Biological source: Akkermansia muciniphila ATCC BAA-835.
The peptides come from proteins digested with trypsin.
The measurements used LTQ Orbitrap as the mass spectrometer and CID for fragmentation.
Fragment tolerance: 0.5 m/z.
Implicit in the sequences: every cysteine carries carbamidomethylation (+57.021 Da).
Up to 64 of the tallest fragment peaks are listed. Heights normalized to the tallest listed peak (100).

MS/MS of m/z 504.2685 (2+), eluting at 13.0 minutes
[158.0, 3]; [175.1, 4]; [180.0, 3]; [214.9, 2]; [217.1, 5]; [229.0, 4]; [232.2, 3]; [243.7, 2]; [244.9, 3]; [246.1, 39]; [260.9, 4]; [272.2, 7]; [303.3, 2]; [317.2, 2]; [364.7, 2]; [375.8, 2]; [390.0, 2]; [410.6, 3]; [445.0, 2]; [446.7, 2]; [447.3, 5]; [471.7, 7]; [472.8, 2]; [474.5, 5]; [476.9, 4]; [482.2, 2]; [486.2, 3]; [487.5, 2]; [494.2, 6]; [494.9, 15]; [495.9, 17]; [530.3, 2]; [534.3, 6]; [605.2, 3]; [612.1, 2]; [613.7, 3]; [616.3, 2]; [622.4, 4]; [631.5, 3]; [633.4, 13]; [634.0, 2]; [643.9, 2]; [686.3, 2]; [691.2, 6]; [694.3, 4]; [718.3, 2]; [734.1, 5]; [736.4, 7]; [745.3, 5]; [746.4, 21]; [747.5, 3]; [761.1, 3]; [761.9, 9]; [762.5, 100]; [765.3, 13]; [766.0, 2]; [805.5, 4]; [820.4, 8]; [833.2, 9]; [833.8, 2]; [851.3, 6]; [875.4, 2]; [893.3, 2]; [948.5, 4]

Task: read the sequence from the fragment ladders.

The uncharged mass of the precursor at m/z 504.2685 (2+) is 1006.522 Da.

The y series goes from the C-terminus, and its starting value is water plus a proton (19.018):
y1 175.1: +156.1 = R
y2 246.1: +71.0 = A
y ion 736.4: +490.3 = a gap (residues unknown)
y ion 851.3: +114.9 = D
Going from the last y ion to the whole peptide (MH+): 156.2 = R

From the N-terminus, the b series, with one proton (1.007) as its origin:
b2 272.2: +271.2 = a gap that could be D + R
b4 534.3: +262.1 = a gap that could be D + F, or D + M(+15.99), or M + M, or V + Y
b5 633.4: +99.1 = V
b6 762.5: +129.1 = E
b7 833.2: +70.7 = A
End of the b ladder to MH+ - H2O: 156.3 = R

So far the sequence reads RD{262.1}VEAR, with masses in place of the unread parts.

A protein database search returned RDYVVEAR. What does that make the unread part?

- YV: calculated 262.132, observed 262.1
Total: 1006.520 Da calculated, 1006.522 Da from the precursor.

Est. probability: 0.99
Fragment ions: 175.1 is y1, 246.1 is y2, 736.4 is y6, 851.3 is y7, 272.2 is b2, 534.3 is b4, 633.4 is b5, 762.5 is b6, 833.2 is b7, 745.3 is b6-NH3